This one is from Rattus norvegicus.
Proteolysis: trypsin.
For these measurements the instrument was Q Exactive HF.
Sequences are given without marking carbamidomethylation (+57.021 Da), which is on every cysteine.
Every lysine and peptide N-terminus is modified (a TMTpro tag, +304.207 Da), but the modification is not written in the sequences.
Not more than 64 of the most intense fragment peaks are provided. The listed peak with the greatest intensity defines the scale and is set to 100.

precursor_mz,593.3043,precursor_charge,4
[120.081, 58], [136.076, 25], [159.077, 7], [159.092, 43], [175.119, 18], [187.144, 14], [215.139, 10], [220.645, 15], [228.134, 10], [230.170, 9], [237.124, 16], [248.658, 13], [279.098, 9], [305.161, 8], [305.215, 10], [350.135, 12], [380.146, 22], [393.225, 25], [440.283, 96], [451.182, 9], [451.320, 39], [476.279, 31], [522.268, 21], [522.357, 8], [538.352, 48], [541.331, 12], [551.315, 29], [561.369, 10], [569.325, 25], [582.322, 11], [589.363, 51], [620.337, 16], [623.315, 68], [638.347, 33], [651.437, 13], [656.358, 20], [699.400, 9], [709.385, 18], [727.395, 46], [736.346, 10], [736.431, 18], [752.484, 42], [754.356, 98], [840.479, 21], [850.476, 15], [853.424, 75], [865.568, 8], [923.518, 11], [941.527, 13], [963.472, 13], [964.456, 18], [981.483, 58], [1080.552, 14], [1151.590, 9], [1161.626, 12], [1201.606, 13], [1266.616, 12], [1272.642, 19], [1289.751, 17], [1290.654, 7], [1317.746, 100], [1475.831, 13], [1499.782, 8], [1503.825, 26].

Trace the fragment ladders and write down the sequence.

For the precursor at m/z 593.3043 in charge state 4+, the neutral mass is 2369.188 Da.

Reading from the C-terminal end, the y series starts at water plus a proton (19.018):
y1 175.119: +156.101 = R
y3 393.225: +218.106 = possibly A + F (order not shown)
y4 522.268: +129.043 = E
y5 623.315: +101.047 = T
y6 754.356: +131.041 = M
y7 853.424: +99.068 = V
y8 981.483: +128.059 = Q
y9 1080.552: +99.069 = V
y10 1151.590: +71.038 = A
y11 1266.616: +115.026 = D
Gap between the last y ion and the whole peptide (MH+): 1103.58 = an unread stretch

Take a proton (1.007) as the start and read the b series from the N-terminus:
b2 569.325: +568.318 = possibly T + Y, after taking off the terminal +304.21 (order not shown)
b3 656.358: +87.033 = S
b4 727.395: +71.037 = A
b5 840.479: +113.084 = L/I
b6 941.527: +101.048 = T
b? 1290.654: +349.127 = possibly W + Y (order not shown)

b 941.527 plus y 1266.616 differs from the neutral mass plus two protons by 163.06 = Y

Partial sequence: (568.318 Da)SALTYDAVQVMTE(218.106 Da)R. L = Leu or Ile.

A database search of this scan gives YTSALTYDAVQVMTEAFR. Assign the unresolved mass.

The gap of 568.318 is (+304.21)-YT, calculated 568.318.
The gap of 218.106 is AF, calculated 218.106.
The whole peptide comes to 2369.190 Da, against 2369.188 measured.

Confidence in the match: near certain, 99%
Peak identities:
120.081  F immonium
136.076  Y immonium
159.077  internal-SA
175.119  y1
187.144  internal-LT-CO
215.139  internal-LT
228.134  internal-VQ
279.098  internal-YD
305.161  y2-NH3
305.215  intact tag
350.135  internal-YDA
380.146  internal-TYD
393.225  y3
440.283  a1
451.182  internal-TYDA
522.268  y4
541.331  a2
551.315  b2-H2O
569.325  b2
623.315  y5
638.347  b3-H2O
656.358  b3
699.400  a4
709.385  b4-H2O
727.395  b4
736.346  y6-H2O
754.356  y6
840.479  b5
853.424  y7
923.518  b6-H2O
941.527  b6
963.472  y8-H2O
964.456  y8-NH3
981.483  y8
1080.552  y9
1151.590  y10
1201.606  b8-H2O
1266.616  y11
1272.642  b9-H2O
1290.654  b9
1499.782  b11-H2O